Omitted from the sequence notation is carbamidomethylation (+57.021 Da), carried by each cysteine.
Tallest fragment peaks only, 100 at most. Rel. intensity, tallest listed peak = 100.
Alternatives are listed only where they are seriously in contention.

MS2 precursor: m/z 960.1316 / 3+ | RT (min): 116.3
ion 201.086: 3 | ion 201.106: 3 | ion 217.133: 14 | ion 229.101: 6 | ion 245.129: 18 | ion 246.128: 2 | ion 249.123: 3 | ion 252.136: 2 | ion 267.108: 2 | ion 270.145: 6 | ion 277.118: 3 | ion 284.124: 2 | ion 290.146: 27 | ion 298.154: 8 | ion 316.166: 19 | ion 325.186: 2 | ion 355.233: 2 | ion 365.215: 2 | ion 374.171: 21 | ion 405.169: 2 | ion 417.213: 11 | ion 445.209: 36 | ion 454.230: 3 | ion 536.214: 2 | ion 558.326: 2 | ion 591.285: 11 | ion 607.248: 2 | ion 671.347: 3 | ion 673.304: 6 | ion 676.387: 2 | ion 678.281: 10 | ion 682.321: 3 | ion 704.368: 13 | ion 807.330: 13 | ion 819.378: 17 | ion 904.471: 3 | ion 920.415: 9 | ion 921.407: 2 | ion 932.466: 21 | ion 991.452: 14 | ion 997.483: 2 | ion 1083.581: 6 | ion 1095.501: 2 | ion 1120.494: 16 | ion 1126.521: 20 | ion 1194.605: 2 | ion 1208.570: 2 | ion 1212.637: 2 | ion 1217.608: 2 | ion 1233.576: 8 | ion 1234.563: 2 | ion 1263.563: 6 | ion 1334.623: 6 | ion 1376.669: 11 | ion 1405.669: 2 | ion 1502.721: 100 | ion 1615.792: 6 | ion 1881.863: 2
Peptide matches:
- APFEPMPAGVEHIPATIEALEAAMDDR 99%
Modifications: none | Formula: C126H196N32O41S2 | Monoisotopic mass: 2877.3677 Da | Explained intensity: 82% | Precursor neutral mass: 2877.373 Da | Order not fixed by the main ion series: A1-F3, P5-M6, P7-V10, D26-R27
Fragment ions: 201.086 is EA internal; 201.106 is PM-CO internal; 217.133 is PF-CO internal; 229.101 is PM internal; 245.129 is PF internal; 249.123 is FE-CO internal; 252.136 is PAT-H2O internal; 267.108 is EH internal; 270.145 is PAT internal; 277.118 is FE internal; 290.146 is y2+; 298.154 is b3-H2O+; 316.166 is b3+; 325.186 is PAGV internal; 374.171 is PFE internal; 405.169 is y3+; 417.213 is a4+; 445.209 is b4+; 454.230 is PAGVE internal; 536.214 is y4+; 591.285 is PAGVEH internal; 607.248 is y5+; 673.304 is b6+; 678.281 is y6+; 807.330 is y7+; 920.415 is y8+; 991.452 is y9+; 997.483 is b10+; 1120.494 is y10+; 1126.521 is b11+; 1208.570 is y23-H2O++; 1217.608 is y23++; 1233.576 is y11+; 1334.623 is y12+; 1376.669 is b13+; 1405.669 is y13+; 1502.721 is y14+; 1615.792 is y15+

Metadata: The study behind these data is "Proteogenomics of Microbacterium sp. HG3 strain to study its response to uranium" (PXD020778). The specimen is from Microbacterium sp. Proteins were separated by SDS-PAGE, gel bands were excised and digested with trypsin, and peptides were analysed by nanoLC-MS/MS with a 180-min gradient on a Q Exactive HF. Sample details: strain: HG3. Proteolysis: trypsin. The mass spectrometer was Q Exactive HF.